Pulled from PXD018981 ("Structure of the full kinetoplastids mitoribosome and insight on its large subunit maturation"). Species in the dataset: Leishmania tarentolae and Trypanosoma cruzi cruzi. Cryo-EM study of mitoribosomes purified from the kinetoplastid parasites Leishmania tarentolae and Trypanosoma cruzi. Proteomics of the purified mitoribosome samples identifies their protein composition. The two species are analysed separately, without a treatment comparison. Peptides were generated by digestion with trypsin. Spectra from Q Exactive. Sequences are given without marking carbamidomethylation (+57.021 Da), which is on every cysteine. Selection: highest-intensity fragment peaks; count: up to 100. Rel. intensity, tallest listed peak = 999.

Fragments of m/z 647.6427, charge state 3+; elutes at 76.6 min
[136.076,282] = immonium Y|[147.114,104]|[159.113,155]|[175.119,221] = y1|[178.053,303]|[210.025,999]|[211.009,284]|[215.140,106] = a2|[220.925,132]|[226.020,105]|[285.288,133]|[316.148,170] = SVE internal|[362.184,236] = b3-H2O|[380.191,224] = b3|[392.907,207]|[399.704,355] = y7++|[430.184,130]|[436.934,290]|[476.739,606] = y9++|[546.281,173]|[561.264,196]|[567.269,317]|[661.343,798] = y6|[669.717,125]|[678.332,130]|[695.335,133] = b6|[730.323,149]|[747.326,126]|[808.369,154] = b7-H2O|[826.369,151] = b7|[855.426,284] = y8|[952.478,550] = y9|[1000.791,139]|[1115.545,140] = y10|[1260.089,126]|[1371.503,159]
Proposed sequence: EIHSVEMYPGHGGVICR, tentative; else ELHSVEMYPGHGGVICR, tentative
Leucine and isoleucine cannot be told apart here.